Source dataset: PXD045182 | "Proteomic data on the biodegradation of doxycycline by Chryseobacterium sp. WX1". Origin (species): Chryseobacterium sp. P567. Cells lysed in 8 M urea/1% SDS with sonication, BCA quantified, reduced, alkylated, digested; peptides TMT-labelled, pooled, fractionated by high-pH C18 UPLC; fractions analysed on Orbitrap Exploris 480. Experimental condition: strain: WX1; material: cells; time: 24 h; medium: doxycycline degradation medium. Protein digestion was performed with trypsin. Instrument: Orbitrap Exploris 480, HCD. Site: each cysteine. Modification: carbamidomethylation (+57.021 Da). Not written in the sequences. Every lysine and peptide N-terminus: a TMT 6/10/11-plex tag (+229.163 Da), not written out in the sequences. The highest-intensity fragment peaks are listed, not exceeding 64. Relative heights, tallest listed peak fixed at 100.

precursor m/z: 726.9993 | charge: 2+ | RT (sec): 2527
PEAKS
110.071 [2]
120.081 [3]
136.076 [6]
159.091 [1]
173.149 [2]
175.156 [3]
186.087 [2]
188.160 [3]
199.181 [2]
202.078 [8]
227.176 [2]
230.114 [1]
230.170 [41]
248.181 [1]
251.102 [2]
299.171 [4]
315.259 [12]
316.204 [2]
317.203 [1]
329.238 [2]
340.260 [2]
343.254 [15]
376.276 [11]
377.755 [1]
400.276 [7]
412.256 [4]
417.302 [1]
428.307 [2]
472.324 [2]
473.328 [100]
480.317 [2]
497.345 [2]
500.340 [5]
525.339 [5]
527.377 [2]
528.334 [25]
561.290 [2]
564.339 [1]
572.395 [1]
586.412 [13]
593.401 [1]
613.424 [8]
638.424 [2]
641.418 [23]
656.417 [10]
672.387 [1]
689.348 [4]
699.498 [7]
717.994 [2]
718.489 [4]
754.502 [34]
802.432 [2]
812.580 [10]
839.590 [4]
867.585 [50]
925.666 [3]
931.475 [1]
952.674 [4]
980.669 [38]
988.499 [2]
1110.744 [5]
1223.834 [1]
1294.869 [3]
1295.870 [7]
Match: IGQILLIPK
Confidence in the match: 0.50
Close rivals: IGQILLLPK 0.50
I/L variants: identical fragment masses.
Neutral mass: 1451.984 Da
Interpreted peaks, taking the likeliest candidate: 186.087 = internal-GQ, 199.181 = internal-IL-CO, 227.176 = internal-IL, 230.170 = tag ion, 299.171 = internal-GQI, 315.259 = a1, 340.260 = internal-ILL, 343.254 = b1, 376.276 = y1, 400.276 = b2, 412.256 = internal-GQIL, 473.328 = y2, 500.340 = a3, 528.334 = b3, 586.412 = y3, 613.424 = a4, 641.418 = b4, 699.498 = y4, 717.994 = prec-H2O++, 718.489 = prec-NH3++, 754.502 = b5, 812.580 = y5, 839.590 = a6, 867.585 = b6, 925.666 = y6, 952.674 = a7, 980.669 = b7, 1110.744 = y8